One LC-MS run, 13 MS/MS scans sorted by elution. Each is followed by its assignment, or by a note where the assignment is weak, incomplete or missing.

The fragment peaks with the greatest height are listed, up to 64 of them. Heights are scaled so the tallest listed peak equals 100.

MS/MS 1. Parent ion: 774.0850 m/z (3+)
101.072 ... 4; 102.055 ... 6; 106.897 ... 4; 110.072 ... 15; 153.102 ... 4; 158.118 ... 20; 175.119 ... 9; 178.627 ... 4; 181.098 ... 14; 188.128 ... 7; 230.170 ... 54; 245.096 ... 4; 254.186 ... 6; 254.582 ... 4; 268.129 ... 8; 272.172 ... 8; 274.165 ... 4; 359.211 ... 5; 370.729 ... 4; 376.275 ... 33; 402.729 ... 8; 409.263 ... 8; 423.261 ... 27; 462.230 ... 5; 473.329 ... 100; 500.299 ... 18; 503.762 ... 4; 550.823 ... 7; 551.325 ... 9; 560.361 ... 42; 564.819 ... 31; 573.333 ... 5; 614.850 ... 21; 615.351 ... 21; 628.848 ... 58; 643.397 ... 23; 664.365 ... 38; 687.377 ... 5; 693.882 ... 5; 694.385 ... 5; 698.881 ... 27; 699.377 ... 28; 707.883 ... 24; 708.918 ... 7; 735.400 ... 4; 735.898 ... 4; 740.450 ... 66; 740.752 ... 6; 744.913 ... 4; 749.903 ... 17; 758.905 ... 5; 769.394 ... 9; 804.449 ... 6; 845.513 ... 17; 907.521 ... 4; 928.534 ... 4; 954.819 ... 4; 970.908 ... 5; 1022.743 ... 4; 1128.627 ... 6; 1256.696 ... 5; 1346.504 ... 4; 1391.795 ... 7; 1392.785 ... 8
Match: (tmt)-EK(tmt)EPGEQASTPM(ox)SPK(tmt) at M+1 (prob. 0.90) / (tmt)-EK(tmt)EPGEQASTP(ox)MSPK(tmt) at M+1 (prob. 0.10)
The fragments leave the site open.
Modifications: a TMT 6/10/11-plex tag on the N-terminus, a TMT 6/10/11-plex tag on K2, oxidation on M12 and a TMT 6/10/11-plex tag on K15
Share of listed intensity explained: 69%
Protein's organism: Mus musculus
Matched peaks under the best match:
immonium Q: 101.072
immonium E: 102.055
tag ion: 230.170
internal PM(ox): 245.096
y3-NH3++: 272.172
b1: 359.211
y5-CH4SO++: 370.729
y1: 376.275
y5++: 402.729
b3++: 423.261
y2: 473.329
b5++: 500.299
y3: 560.361
b6++: 564.819
b7++: 628.848
y4-CH4SO: 643.397
b8++: 664.365
b9-H2O++: 698.881
b9-H2O++ 13C: 699.377
b9++: 707.883
y5-CH4SO: 740.450
y5: 804.449
b3: 845.513
y7-CH4SO: 928.534
b6: 1128.627
b7: 1256.696

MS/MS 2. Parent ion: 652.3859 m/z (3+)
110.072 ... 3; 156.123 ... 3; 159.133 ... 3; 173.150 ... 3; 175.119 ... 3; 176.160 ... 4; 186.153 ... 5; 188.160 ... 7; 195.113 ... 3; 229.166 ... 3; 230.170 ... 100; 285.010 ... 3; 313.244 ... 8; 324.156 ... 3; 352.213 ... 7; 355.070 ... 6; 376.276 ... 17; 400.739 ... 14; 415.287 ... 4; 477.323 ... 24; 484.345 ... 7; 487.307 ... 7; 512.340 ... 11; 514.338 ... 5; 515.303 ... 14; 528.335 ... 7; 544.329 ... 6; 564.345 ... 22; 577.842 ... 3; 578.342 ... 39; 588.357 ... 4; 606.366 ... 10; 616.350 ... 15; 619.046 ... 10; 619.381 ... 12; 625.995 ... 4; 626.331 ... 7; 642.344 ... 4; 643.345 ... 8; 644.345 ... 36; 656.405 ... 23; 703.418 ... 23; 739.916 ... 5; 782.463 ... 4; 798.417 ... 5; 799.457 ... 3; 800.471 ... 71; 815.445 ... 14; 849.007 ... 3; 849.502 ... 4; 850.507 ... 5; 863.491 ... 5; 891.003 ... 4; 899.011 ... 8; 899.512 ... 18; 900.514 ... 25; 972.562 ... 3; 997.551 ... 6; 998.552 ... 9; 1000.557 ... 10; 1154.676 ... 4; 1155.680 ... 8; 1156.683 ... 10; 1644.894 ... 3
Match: (tmt)-GK(succ)EPGK(tmt)PPETK(tmt) (prob. 0.90)
Modifications: a TMT 6/10/11-plex tag on the N-terminus, succinylation on K2, a TMT 6/10/11-plex tag on K6 and a TMT 6/10/11-plex tag on K11
Share of listed intensity explained: 64%
Protein's organism: Mus musculus
Matched peaks:
internal PP: 195.113
tag ion: 230.170
internal PPE: 324.156
y4++: 352.213
y1: 376.276
y5++: 400.739
internal GK(tmt): 415.287
y2: 477.323
a2: 487.307
internal PGK(tmt): 512.340
b2: 515.303
b6++: 578.342
y3-H2O: 588.357
y3: 606.366
a3: 616.350
b3-H2O: 626.331
b3: 644.345
y8++: 656.405
y4: 703.418
b9++: 739.916
y5-H2O: 782.463
b5: 798.417
y5: 800.471
b6: 1155.680
b6 13C: 1156.683

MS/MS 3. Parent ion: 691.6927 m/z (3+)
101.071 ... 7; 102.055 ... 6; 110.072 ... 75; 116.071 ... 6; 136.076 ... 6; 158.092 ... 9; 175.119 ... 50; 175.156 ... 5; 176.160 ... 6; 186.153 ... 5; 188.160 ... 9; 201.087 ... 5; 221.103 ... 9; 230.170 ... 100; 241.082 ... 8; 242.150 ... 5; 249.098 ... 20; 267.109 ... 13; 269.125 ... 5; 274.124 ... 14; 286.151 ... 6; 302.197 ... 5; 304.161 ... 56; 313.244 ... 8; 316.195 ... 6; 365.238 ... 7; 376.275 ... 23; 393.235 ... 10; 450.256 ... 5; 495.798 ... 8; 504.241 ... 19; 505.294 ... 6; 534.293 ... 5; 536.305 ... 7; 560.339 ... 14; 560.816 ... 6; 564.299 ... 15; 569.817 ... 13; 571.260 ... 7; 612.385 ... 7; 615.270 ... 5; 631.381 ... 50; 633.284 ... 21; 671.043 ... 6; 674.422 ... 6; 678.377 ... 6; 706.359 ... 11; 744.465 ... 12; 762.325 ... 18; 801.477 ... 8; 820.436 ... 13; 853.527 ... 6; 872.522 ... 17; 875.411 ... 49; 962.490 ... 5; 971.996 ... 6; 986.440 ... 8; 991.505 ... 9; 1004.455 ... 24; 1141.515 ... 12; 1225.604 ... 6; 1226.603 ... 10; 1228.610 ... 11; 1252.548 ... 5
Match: (tmt)-C(cam)RRVQHELEEAEER at M+3 (prob. 0.90)
Modifications: a TMT 6/10/11-plex tag on the N-terminus and carbamidomethylation on C1
Share of listed intensity explained: 57%
Protein's organism: Mus musculus
Matched peaks:
immonium Q: 101.071
immonium E: 102.055
immonium H: 110.072
y1-NH3: 158.092
y1: 175.119
internal EA: 201.087
tag ion: 230.170
internal HE-H2O: 249.098
internal HE: 267.109
y2-H2O: 286.151
y2: 304.161
y4: 504.241
y9++: 571.260
y5-H2O: 615.270
y5: 633.284
y6: 762.325
b4: 801.477
y7: 875.411
y8-H2O: 986.440
y8: 1004.455
y9: 1141.515
y10-NH3: 1252.548

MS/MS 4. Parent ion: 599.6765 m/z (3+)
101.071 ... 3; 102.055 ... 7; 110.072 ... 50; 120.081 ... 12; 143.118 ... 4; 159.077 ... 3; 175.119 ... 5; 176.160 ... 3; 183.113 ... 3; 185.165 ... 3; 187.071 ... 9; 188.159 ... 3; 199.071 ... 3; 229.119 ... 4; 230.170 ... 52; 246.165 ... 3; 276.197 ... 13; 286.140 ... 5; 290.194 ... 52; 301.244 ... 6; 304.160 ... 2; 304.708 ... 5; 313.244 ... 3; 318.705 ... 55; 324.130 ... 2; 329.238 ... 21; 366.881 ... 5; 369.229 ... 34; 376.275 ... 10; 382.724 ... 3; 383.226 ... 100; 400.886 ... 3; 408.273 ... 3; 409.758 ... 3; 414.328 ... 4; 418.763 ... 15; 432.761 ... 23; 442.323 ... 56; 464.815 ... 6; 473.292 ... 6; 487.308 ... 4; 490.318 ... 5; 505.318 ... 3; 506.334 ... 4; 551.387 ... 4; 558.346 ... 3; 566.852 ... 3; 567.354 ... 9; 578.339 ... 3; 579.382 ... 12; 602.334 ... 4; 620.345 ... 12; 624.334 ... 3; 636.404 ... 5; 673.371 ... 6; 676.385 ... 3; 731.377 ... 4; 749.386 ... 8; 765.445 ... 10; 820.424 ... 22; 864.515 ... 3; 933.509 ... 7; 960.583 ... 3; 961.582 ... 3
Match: none found

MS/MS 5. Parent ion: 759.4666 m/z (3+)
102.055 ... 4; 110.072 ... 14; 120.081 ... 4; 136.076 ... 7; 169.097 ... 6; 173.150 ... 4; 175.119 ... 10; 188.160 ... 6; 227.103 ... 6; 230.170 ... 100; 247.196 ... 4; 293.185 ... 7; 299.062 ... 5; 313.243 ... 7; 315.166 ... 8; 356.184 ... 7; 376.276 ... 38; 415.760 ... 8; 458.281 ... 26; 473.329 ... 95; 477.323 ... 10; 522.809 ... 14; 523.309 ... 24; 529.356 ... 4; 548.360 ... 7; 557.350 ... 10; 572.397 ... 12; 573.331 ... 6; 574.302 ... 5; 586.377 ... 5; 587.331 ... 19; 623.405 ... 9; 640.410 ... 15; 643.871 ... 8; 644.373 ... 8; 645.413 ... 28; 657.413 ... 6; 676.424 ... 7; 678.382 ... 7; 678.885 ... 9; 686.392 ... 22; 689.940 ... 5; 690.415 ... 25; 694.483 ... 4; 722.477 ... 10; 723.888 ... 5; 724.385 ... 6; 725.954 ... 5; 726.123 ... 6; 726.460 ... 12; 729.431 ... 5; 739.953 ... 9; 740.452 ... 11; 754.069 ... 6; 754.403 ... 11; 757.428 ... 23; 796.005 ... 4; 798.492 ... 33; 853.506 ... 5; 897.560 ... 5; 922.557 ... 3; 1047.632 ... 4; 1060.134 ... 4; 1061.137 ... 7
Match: (tmt)-K(succ)VEAPPAK(tmt)VPEVPK(tmt) (prob. 0.90)
Modifications: a TMT 6/10/11-plex tag on the N-terminus, succinylation on K1, a TMT 6/10/11-plex tag on K8 and a TMT 6/10/11-plex tag on K14
Share of listed intensity explained: 55%
Protein's organism: Mus musculus
Matched peaks:
immonium E: 102.055
tag ion: 230.170
y1: 376.276
b1: 458.281
y2: 473.329
a2: 529.356
b2: 557.350
y3: 572.397
internal PPAK(tmt): 623.405
b3: 686.392
b8++: 690.415
internal PPAK(tmt)V: 722.477
a4: 729.431
b9++: 739.953
b9++ 13C: 740.452
b4: 757.428
y11++: 796.005
y5: 798.492
y6: 897.560

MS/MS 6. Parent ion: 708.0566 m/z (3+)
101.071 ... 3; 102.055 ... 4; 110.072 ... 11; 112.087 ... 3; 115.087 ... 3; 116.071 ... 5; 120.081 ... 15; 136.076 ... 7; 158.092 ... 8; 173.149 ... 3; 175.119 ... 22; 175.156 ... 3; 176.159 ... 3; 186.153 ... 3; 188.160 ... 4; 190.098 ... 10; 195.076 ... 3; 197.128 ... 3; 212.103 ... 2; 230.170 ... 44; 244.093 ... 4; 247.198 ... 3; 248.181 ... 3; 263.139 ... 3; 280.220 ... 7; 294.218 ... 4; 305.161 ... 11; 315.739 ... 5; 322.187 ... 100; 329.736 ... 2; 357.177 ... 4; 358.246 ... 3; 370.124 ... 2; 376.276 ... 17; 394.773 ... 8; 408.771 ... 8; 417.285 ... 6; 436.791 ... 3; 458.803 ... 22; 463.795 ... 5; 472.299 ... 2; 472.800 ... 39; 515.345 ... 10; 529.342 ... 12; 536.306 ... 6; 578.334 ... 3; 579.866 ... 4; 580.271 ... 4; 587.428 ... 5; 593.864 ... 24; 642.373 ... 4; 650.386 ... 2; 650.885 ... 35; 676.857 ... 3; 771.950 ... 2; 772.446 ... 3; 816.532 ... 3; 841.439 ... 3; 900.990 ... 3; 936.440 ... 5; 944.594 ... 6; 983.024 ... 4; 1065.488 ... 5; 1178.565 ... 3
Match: (tmt)-K(tmt)AGTQIENIEE(me)DFR (prob. 0.75) / (tmt)-K(tmt)AGTQIENIEED(me)FR (prob. 0.15)
The fragments leave the site open.
Matched peaks under the best match:
immonium Q: 101.071
immonium E: 102.055
immonium R-NH3: 112.087
immonium F: 120.081
y1-NH3: 158.092
y1: 175.119
tag ion: 230.170
internal EN: 244.093
b1++: 294.218
y2-NH3: 305.161
y2: 322.187
b2++: 329.736
internal IEN: 357.177
b3++: 358.246
b4++: 408.771
b5-H2O++: 463.795
b5++: 472.800
b6++: 529.342
y4: 580.271
b1: 587.428
b7++: 593.864
b8-NH3++: 642.373
b8++: 650.885
b10++: 771.950
b10++ 13C: 772.446
b4: 816.532
b12++: 900.990
y7: 936.440
b5: 944.594
y8: 1065.488
y9: 1178.565

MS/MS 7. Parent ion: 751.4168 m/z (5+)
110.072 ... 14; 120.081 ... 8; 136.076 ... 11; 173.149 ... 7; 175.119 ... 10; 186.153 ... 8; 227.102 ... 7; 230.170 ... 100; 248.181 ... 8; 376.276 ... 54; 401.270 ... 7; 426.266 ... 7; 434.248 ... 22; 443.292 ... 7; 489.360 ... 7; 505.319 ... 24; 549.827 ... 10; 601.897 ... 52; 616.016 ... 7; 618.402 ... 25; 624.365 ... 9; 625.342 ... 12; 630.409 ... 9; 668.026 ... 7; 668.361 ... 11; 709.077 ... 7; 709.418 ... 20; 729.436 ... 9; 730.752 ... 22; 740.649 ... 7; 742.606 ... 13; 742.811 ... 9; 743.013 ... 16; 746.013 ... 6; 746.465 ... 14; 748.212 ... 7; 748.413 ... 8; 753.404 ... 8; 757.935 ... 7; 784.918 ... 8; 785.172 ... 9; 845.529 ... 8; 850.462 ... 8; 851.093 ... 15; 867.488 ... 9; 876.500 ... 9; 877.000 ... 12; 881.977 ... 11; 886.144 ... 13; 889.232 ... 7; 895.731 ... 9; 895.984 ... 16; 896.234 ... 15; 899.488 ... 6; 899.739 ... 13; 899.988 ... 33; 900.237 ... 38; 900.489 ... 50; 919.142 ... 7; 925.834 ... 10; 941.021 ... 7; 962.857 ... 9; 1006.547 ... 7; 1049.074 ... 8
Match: (tmt)-GRPTPEITW(diox)SK(tmt)EEGEFTDK(tmt)VQIEK(tmt) (prob. 0.35)
Matched peaks:
immonium F: 120.081
tag ion: 230.170
y1: 376.276
b2-NH3: 426.266
b6++: 434.248
b2: 443.292
y2: 505.319
y6++: 601.897
y3: 618.402
b4-NH3: 624.365
b13+++: 668.026
b13+++ 13C: 668.361
y4-NH3: 729.436
y4: 746.465
y5: 845.529
b6-NH3: 850.462
b18+++: 851.093
b6: 867.488
y11++: 876.500
y11++ 13C: 877.000
y12++: 941.021
y18+++: 962.857

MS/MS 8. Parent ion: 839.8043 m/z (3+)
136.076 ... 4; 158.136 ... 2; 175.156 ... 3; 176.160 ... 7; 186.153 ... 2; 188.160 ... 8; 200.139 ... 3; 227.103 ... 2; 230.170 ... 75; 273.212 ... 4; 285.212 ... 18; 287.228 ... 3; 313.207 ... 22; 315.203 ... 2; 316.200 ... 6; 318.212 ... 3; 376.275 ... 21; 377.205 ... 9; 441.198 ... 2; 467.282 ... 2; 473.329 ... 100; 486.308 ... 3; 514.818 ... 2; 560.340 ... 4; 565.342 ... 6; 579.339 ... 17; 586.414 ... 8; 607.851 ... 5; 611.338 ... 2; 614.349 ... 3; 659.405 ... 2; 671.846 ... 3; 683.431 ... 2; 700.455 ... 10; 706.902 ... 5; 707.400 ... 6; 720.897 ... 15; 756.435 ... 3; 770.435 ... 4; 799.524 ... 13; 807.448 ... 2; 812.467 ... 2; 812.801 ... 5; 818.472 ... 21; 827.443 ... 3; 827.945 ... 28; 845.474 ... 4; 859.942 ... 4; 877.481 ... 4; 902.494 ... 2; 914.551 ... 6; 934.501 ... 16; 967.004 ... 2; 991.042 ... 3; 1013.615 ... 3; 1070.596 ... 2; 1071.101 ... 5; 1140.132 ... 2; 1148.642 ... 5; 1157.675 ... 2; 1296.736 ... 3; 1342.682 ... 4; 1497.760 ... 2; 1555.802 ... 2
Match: (tmt)-M(ox)PGFK(tmt)GEGPEVDVNLPK(tmt) (prob. 0.99)
Modifications: a TMT 6/10/11-plex tag on the N-terminus, oxidation on M1, a TMT 6/10/11-plex tag on K5 and a TMT 6/10/11-plex tag on K17
Share of listed intensity explained: 55%
Protein's organism: Mus musculus
Matched peaks:
tag ion: 230.170
y1: 376.275
b1: 377.205
internal PEVD: 441.198
b3-CH4SO: 467.282
y2: 473.329
y3: 586.414
b7++: 611.338
b4-CH4SO: 614.349
internal PGFK(tmt): 659.405
y4-NH3: 683.431
y4: 700.455
y5: 799.524
precursor-CH4SO+++: 818.472
internal PGFK(tmt)GE: 845.474
b12++: 859.942
y6: 914.551
y7: 1013.615
y16++: 1071.101
b7-CH4SO: 1157.675
y10: 1296.736

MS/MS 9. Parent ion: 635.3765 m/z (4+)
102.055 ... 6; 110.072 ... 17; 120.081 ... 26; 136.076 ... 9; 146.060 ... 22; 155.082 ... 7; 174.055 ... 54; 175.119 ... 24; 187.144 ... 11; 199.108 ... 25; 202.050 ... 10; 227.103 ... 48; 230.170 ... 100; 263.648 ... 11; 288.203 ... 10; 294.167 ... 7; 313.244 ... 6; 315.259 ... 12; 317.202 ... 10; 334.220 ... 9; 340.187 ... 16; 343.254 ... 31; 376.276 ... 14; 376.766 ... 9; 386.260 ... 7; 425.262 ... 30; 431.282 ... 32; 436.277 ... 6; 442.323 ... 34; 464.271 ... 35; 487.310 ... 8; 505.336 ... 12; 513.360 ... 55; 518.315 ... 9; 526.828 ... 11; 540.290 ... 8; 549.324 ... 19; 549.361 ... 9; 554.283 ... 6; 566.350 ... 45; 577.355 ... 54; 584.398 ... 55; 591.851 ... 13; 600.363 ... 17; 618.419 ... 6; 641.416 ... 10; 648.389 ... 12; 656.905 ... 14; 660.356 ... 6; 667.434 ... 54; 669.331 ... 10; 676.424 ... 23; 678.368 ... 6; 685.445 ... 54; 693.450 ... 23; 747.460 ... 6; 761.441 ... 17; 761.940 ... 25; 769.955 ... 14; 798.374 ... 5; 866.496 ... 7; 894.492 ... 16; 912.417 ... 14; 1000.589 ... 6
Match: (tmt)-IVAATLSDPELFK(tmt)EW(kyn)K(tmt) (prob. 0.90)
Modifications: a TMT 6/10/11-plex tag on the N-terminus, a TMT 6/10/11-plex tag on K13, oxidation to kynurenine on W15 and a TMT 6/10/11-plex tag on K16
Share of listed intensity explained: 60%
Protein's organism: Mus musculus
Matched peaks:
immonium E: 102.055
immonium F: 120.081
internal PE-CO: 199.108
internal PE: 227.103
tag ion: 230.170
a1: 315.259
internal PEL: 340.187
b1: 343.254
y1: 376.276
b2: 442.323
internal K(tmt)E: 487.310
internal FK(tmt): 505.336
b3: 513.360
y4-NH3++: 518.315
y4++: 526.828
y2-NH3: 549.324
y2: 566.350
b4: 584.398
y5-NH3++: 591.851
y5++: 600.363
internal LFK(tmt): 618.419
y6-NH3++: 648.389
y6++: 656.905
b5-H2O: 667.434
y3-NH3: 678.368
b5: 685.445
internal ELFK(tmt): 747.460
y8-NH3++: 761.441
y8-NH3++ 13C: 761.940
y8++: 769.955
b8: 1000.589

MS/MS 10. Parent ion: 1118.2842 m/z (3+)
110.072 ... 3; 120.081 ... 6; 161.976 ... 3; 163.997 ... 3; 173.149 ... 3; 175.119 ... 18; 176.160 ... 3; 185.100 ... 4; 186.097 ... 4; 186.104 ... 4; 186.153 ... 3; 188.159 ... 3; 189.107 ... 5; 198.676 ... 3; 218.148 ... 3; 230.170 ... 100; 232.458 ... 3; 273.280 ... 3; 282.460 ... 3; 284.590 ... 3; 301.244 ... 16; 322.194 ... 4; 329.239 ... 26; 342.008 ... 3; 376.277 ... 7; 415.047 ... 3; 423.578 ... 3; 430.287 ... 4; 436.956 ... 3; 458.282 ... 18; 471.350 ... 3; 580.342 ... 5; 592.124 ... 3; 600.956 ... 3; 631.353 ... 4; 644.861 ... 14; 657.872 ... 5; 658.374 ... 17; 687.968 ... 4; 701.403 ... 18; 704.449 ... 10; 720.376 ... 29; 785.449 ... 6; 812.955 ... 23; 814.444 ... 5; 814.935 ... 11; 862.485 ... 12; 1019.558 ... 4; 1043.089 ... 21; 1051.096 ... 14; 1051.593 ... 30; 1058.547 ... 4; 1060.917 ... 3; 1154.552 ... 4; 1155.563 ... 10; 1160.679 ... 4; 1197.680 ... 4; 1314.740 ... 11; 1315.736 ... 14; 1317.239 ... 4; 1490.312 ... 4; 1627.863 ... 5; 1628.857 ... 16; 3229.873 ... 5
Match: (tmt)-VEFDTFGELK(tmt)VPTDK(tmt)YYGAQTVR at M+2 (prob. 0.90)
Modifications: a TMT 6/10/11-plex tag on the N-terminus, a TMT 6/10/11-plex tag on K10 and a TMT 6/10/11-plex tag on K15
Share of listed intensity explained: 58%
Protein's organism: Mus musculus
Matched peaks:
immonium F: 120.081
y1: 175.119
tag ion: 230.170
a1: 301.244
b1: 329.239
a2: 430.287
b2: 458.282
y6: 631.353
y9++: 657.872
y9++ 13C: 658.374
b4: 720.376
b10++: 812.955
y12++: 814.444
b11++: 862.485
b8: 1154.552
b8 13C: 1155.563
b15++: 1197.680
y9: 1314.740
y9 13C: 1315.736
y12: 1627.863
y12 13C: 1628.857

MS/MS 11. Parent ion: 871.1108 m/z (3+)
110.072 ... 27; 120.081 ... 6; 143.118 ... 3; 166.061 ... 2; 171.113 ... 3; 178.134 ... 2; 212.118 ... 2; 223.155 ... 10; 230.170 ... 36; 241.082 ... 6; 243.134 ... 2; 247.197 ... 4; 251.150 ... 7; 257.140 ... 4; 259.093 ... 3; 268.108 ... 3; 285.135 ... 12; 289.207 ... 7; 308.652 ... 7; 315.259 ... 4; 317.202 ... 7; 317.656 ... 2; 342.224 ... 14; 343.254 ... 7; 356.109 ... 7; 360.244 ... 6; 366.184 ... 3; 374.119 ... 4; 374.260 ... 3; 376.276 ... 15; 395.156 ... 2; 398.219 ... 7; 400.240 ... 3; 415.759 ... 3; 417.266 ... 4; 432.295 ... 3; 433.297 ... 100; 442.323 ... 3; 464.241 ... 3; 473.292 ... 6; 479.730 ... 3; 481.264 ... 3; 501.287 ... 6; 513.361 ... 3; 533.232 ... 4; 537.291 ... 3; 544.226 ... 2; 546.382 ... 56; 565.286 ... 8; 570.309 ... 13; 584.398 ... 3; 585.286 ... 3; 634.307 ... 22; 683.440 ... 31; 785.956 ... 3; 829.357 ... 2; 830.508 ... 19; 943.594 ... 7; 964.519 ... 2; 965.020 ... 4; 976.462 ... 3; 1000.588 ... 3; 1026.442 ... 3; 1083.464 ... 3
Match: (tmt)-SM(ox)TC(cam)P(ox)STGLEEDVLFHIGK(tmt) (prob. 0.70)
Matched peaks:
immonium H: 110.072
immonium F: 120.081
internal GL-CO: 143.118
internal GL: 171.113
internal HI-CO: 223.155
tag ion: 230.170
internal EE-H2O: 241.082
internal LE: 243.134
internal HI: 251.150
internal FH-CO: 257.140
internal EE: 259.093
internal FH: 285.135
a1: 289.207
b1: 317.202
y4++: 342.224
internal EED-H2O: 356.109
internal EED: 374.119
y1: 376.276
internal LFH: 398.219
b2-CH4SO: 400.240
y5++: 415.759
y2: 433.297
b2: 464.241
b3-CH4SO: 501.287
a3: 537.291
y3: 546.382
b3: 565.286
y4: 683.440
y5: 830.508
y6: 943.594
b7: 1026.442
b8: 1083.464

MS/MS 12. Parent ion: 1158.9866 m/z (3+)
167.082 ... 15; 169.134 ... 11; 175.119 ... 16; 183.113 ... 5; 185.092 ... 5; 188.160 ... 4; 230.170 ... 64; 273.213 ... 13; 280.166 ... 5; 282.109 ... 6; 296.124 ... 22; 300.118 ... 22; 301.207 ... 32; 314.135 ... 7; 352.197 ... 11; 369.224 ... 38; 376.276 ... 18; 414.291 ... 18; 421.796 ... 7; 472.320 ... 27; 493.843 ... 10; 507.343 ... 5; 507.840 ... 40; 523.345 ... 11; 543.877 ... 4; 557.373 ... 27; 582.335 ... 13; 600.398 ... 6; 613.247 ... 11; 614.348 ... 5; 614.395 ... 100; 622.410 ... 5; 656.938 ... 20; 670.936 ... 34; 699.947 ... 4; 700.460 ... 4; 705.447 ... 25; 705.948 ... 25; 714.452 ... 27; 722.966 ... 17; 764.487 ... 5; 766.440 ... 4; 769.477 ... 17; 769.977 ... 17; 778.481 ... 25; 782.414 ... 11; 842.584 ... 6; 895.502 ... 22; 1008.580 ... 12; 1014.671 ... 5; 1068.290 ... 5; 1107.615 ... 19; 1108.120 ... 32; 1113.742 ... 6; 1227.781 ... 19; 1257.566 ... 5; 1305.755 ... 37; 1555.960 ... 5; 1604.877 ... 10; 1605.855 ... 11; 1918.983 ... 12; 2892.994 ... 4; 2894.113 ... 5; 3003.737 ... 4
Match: (tmt)-AIAK(tmt)TAVNISQPSEPSDPVTILAENVPPR at M+2 (prob. 0.99)
Modifications: a TMT 6/10/11-plex tag on the N-terminus and a TMT 6/10/11-plex tag on K4
Share of listed intensity explained: 77%
Protein's organism: Mus musculus
Matched peaks:
internal PS-H2O: 167.082
y1: 175.119
internal PS: 185.092
tag ion: 230.170
a1: 273.213
internal PSD-H2O: 282.109
internal PSE-H2O: 296.124
internal PSD: 300.118
b1: 301.207
internal PSE: 314.135
y3-NH3: 352.197
y3: 369.224
b2: 414.291
b4++: 421.796
b5++: 472.320
b6++: 507.840
b7++: 557.373
y5: 582.335
internal PSEPSD: 613.247
b8++: 614.395
b9++: 670.936
b10-H2O++: 705.447
b10-H2O++ 13C: 705.948
b10++: 714.452
b11-H2O++: 769.477
b11-H2O++ 13C: 769.977
b11++: 778.481
y7: 782.414
b4: 842.584
y8: 895.502
y9: 1008.580
b6: 1014.671
b7: 1113.742
b8: 1227.781
y12: 1305.755
b11: 1555.960
y15: 1604.877

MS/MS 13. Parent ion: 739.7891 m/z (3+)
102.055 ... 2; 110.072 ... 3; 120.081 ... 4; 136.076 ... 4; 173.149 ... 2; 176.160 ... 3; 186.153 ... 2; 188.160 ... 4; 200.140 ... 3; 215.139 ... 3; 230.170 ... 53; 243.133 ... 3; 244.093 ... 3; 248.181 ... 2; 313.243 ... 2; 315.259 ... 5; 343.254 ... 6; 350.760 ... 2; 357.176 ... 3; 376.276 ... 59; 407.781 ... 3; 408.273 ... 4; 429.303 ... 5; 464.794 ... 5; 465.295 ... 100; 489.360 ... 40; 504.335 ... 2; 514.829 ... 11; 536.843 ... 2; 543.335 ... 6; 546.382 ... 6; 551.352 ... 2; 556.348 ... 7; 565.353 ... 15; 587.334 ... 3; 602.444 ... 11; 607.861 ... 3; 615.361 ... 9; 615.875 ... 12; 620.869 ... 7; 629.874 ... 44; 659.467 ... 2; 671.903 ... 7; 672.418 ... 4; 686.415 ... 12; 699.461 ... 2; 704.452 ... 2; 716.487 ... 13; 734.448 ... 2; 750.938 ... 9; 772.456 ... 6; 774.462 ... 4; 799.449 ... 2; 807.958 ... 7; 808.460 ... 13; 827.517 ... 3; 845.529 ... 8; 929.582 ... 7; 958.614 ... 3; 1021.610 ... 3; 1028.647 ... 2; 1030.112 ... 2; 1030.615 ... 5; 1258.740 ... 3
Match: (tmt)-IK(tmt)NDVTELENLIK(tmt) at M+1 (prob. 0.99)
Modifications: a TMT 6/10/11-plex tag on the N-terminus, a TMT 6/10/11-plex tag on K2 and a TMT 6/10/11-plex tag on K13
Share of listed intensity explained: 79%
Protein's organism: Mus musculus
Matched peaks:
immonium E: 102.055
internal EL-CO: 215.139
tag ion: 230.170
internal EL: 243.133
internal EN: 244.093
a1: 315.259
b1: 343.254
b2++: 350.760
internal LEN: 357.176
y1: 376.276
b3++: 407.781
b4++: 465.295
y2: 489.360
b5++: 514.829
b6-H2O++: 556.348
b6++: 565.353
internal K(tmt)ND: 587.334
y3: 602.444
b7-H2O++: 620.869
b7++: 629.874
b8++: 686.415
y4-NH3: 699.461
y4: 716.487
b9++: 750.938
b10-NH3++: 799.449
b10++: 807.958
b10++ 13C: 808.460
y5-H2O: 827.517
y5: 845.529
b4: 929.582
y6: 958.614
b5: 1028.647
b7: 1258.740

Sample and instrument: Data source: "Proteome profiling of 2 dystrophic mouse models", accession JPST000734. In terms of species, the sample is from Mus musculus. Digestion was done with trypsin. Instrument used: Q Exactive. Fragmentation used: HCD.